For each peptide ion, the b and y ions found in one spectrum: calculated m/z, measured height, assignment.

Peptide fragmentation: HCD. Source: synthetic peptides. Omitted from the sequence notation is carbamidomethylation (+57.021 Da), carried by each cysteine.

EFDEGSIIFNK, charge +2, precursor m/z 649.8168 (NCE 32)
408.224   100 y3
778.446   74 y7
261.156   59 y2
521.308   57 y4
1022.515   50 y9
147.113   25 y1
907.488   24 y8
721.424   21 y6
634.392   19 y5
392.145   8 b3
277.118   7 b2

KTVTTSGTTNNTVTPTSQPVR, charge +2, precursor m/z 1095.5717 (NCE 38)
784.431   100 y7
885.479   58 y8
371.240   37 y3
175.119   27 y1
984.547   26 y9
1085.595   20 y10
1199.638   15 y11
586.331   14 y5
230.150   13 b2
329.218   11 b3
1313.681   11 y12
499.299   10 y4
1414.729   10 y13
430.266   7 b4
687.378   5 y6
776.415   5 b8
1515.776   5 y14
531.314   4 b5
1572.798   4 y15
758.392   3 y14^2

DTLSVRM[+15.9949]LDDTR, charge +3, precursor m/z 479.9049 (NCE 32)
276.167   100 y2
554.774   45 y9^2
611.316   36 y10^2
217.082   17 b2
175.119   9 y1
391.194   9 y3
511.258   8 y8^2
461.724   3 y7^2
506.221   3 y4
619.305   3 y5
330.166   1 b3
417.198   1 b4
672.367   1 b6
1047.514   1 b9

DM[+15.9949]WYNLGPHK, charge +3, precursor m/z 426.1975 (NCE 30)
438.246   100 y4
381.224   52 y3
263.070   45 b2
665.373   38 y6
551.330   36 y5
449.149   31 b3
284.172   29 y2
828.436   26 y7
147.113   22 y1
414.722   18 y7^2
219.627   11 y4^2
191.116   10 y3^2
507.761   10 y8^2
276.169   9 y5^2
726.255   8 b5
612.212   5 b4
333.190   2 y6^2

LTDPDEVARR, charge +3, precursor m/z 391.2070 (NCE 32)
421.728   100 y7^2
315.688   24 y5^2
529.765   10 y9^2
175.119   9 y1
479.241   6 y8^2
373.201   4 y6^2
215.139   3 b2
251.166   3 y4^2
402.257   2 y3
501.326   2 y4
630.368   1 y5
745.395   1 y6

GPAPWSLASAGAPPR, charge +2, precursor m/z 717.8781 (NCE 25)
605.322   100 y12^2
369.224   25 y3
726.389   22 y8
926.505   17 y10
655.352   15 y7
1209.637   15 y12
1066.532   11 b12
497.283   9 y5
709.367   9 b7
839.473   9 y9
155.081   6 b2
226.119   6 b3
640.841   6 y13^2
1112.585   6 y11
509.251   5 b5
568.320   5 y6
1280.675   5 y13
440.262   3 y4
780.404   3 b8
323.171   2 b4
938.473   2 b10
689.367   1 y14^2
867.436   1 b9
995.495   1 b11

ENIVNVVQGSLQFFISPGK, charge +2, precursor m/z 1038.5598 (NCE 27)
1407.763   100 y13
1308.695   87 y12
388.219   74 y4
1180.636   68 y11
301.187   62 y3
1620.874   62 y15
357.177   47 b3
669.357   42 b6
244.093   34 b2
1506.832   30 y14
456.245   20 b4
570.288   20 b5
1123.615   19 y10
1719.943   16 y16
501.303   15 y5
648.372   15 y6
768.425   15 b7
923.499   14 y8
795.440   13 y7
1036.583   10 y9
204.134   9 y2
896.484   9 b8

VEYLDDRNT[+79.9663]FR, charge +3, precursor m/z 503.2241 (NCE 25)
640.277   100 y9^2
704.798   37 y10^2
229.118   32 b2
322.187   13 y2
558.745   13 y8^2
444.690   9 y6^2
502.203   9 y7^2
175.119   7 y1
392.182   4 b3
387.176   2 y5^2

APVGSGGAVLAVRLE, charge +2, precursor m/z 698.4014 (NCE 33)
1128.637   100 y12
169.097   81 b2
662.883   41 y14^2
984.584   38 y10
1227.706   37 y13
700.435   31 y6
1071.616   26 y11
587.351   23 y5
325.187   20 b4
268.166   19 b3
799.504   18 y7
927.562   17 y9
417.246   12 y3
516.314   10 y4
870.541   9 y8
412.219   7 b5
597.299   7 b8
526.262   6 b7
696.367   5 b9
568.333   4 b13^2
469.241   3 b6
809.452   3 b10
261.145   2 y2
614.356   2 y13^2
624.875   2 b14^2
880.489   2 b11
1324.758   2 y14

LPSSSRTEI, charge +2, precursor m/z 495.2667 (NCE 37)
779.389   100 y7
692.357   32 y6
876.442   27 y8
438.725   22 y8^2
605.325   6 y5
211.144   5 b2
858.432   3 b8
132.102   2 y1
429.719   2 b8^2
518.293   1 y4

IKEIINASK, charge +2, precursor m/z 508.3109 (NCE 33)
774.436   100 y7
451.769   49 y8^2
645.393   32 y6
532.309   26 y5
419.225   25 y4
147.113   19 y1
902.531   19 y8
242.186   17 b2
371.229   14 b3
234.145   11 y2
305.182   11 y3
356.224   3 b6^2

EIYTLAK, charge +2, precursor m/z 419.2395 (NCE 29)
595.345   100 y5
432.282   91 y4
218.150   70 y2
331.234   52 y3
147.113   34 y1
298.176   15 y5^2
243.134   6 b2
708.429   3 y6